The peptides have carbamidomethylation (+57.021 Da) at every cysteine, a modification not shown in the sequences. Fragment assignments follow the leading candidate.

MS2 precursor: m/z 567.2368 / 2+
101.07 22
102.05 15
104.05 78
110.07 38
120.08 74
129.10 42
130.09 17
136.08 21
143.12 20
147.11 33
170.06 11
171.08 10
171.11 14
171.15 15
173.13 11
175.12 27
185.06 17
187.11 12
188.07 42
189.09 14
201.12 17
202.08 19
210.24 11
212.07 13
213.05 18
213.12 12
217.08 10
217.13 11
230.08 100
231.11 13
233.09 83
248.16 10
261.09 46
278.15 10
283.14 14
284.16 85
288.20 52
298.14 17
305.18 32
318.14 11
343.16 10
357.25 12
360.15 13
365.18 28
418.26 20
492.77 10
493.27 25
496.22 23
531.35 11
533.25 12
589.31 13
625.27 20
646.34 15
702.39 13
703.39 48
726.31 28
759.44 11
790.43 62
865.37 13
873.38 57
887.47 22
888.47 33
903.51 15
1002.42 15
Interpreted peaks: 147.11 is y1 +K | 278.15 is y2 +M | 365.18 is y3 +S | 496.22 is y4 +M | 625.27 is y5 +E | 726.31 is y6 +T | 873.38 is y7 +F | 1002.42 is y8 +E | 261.09 is b2 +ME | 129.10 is y1-18 | 130.09 is y1-17 | 233.09 is a2 | 102.05 is immonium E | 104.05 is immonium M | 120.08 is immonium F
Sequences that fit:
#1 MEFTEMSMK	very strong
Modified residues: none; Calculated monoisotopic mass: 1132.4603 Da; Protein: Amine oxidase (LOC116296883, A0A6P8HWT9); Position in protein: 267-275; Neutral mass: 1132.459 Da; Residues whose order the peaks leave open: none

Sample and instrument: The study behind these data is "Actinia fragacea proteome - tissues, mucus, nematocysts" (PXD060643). The sample was sourced from Actinia fragacea. Recorded for this sample: extract: SDT buffer protein extract, trypsin digest. The peptides come from proteins digested with trypsin. How were the spectra acquired? On Q Exactive HF, using HCD.